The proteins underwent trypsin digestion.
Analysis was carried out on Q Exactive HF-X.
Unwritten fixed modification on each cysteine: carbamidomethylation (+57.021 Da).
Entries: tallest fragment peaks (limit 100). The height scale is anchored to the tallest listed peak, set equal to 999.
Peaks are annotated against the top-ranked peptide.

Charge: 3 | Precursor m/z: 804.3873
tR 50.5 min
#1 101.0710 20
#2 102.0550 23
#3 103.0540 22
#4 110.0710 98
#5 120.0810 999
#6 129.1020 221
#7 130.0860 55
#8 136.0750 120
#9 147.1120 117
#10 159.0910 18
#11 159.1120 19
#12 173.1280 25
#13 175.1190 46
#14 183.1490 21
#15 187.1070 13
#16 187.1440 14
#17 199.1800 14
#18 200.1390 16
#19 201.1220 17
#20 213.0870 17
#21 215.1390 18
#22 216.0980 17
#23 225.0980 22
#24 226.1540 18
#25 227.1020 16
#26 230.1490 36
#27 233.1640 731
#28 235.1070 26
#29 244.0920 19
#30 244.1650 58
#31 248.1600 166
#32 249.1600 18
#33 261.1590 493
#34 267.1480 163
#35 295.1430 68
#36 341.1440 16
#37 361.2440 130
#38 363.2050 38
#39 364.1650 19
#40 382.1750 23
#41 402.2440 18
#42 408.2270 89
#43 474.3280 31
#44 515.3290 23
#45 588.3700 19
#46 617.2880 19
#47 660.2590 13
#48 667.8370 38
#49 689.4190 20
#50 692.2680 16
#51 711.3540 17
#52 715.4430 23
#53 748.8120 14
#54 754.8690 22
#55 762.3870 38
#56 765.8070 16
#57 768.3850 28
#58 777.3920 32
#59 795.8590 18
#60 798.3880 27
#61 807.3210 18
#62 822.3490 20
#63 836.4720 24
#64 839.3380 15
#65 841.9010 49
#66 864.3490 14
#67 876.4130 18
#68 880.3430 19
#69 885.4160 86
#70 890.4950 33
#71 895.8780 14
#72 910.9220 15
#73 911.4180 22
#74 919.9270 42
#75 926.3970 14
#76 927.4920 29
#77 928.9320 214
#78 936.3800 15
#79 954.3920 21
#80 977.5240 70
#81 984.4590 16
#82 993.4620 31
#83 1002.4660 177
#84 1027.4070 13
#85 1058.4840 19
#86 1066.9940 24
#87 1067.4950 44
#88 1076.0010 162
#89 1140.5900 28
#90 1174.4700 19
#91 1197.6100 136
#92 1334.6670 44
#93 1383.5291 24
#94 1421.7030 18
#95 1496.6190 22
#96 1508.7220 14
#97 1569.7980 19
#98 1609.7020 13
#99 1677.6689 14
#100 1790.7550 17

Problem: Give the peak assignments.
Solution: 147.1120 (y_1 +K), 248.1600 (y_2 +T), 361.2440 (y_3 +L), 474.3280 (y_4 +I), 588.3700 (y_5 +N), 689.4190 (y_6 +T), 890.4950 (y_8 +SN), 977.5240 (y_9 +S), 1140.5900 (y_10 +Y), 1197.6100 (y_11 +G), 1334.6670 (y_12 +H), 667.8370 (y_12^2), 1421.7030 (y_13 +S), 711.3540 (y_13^2), 1508.7220 (y_14 +S), 754.8690 (y_14^2), 798.3880 (y_15^2 +S), 841.9010 (y_16^2 +S), 885.4160 (y_17^2 +S), 928.9320 (y_18^2 +S), 1002.4660 (y_19^2 +F), 1076.0010 (y_20^2 +F), 261.1590 (b_2 +FL), 408.2270 (b_3 +F), 129.1020 (y_1-H2O), 130.0860 (y_1-NH3), 230.1490 (y_2-H2O), 876.4130 (y_17-H2O^2), 919.9270 (y_18-H2O^2), 993.4620 (y_19-H2O^2), 1066.9940 (y_20-H2O^2), 1067.4950 (y_20-NH3^2), 233.1640 (a_2), 187.1440 (int LT-CO), 215.1390 (int LT), 216.0980 (int NT), 225.0980 (int SH), 235.1070 (int FS), 267.1480 (int FF-CO), 295.1430 (int FF), 364.1650 (int FFS-H2O), 382.1750 (int FFS), 110.0710 (Imm-H), 120.0810 (Imm-F), 136.0750 (Imm-Y)

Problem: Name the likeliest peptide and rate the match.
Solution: FLFFSSSSSSHGYSSNTNILTK
Reliability: high